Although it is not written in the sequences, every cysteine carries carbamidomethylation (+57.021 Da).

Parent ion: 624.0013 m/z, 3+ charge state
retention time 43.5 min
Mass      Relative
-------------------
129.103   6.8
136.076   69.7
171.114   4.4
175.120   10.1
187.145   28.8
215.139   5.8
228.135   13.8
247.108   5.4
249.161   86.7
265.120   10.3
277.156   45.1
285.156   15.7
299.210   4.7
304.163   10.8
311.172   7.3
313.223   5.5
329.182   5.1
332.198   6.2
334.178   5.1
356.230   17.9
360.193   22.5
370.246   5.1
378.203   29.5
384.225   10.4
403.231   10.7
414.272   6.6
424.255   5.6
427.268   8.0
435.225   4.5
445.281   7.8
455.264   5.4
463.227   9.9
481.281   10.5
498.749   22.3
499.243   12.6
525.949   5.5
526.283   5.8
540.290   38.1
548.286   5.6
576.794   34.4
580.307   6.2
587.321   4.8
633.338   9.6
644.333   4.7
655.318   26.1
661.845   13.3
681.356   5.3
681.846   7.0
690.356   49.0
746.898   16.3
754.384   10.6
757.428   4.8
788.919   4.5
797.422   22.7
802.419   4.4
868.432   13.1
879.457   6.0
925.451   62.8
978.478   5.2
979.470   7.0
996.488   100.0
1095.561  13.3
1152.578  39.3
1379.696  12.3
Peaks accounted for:
175.120  y1 +R
304.163  y2 +E
403.231  y3 +V
540.290  y4 +H
655.318  y5 +D
754.384  y6 +V
868.432  y7 +N
925.451  y8 +G
463.227  y8²⁺
996.488  y9 +A
498.749  y9²⁺
1095.561  y10 +V
548.286  y10²⁺
1152.578  y11 +G
576.794  y11²⁺
633.338  y12²⁺ +L
661.845  y13²⁺ +G
1379.696  y14 +G
690.356  y14²⁺
746.898  y15²⁺ +L
797.422  y16²⁺ +T
277.156  b2 +IY
378.203  b3 +T
978.478  y9-H2O
979.470  y9-NH3
681.356  y14-H2O²⁺
681.846  y14-NH3²⁺
360.193  b3-H2O
587.321  b6-H2O
757.428  b8-H2O
249.161  a2
171.114  int LG
187.145  int TL-CO
215.139  int TL
228.135  int LGG
247.108  int YT-H2O
265.120  int YT
285.156  int GGLG
329.182  int TLGG
435.225  int YTLG
136.076  imm(Y)
Ranking:
* IYTLGGLGVAGNVDHVER: confident, 99%
Modifications: none | Formula: C82H132N24O26 | Monoisotopic mass: 1868.9745 Da | Error: +4.1 ppm | Protein's organism: Homo sapiens | Order taken from the database: I1-Y2

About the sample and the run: The biological material was derived from Homo sapiens. Proteins were cut into peptides with trypsin. Fragmentation was carried out by HCD.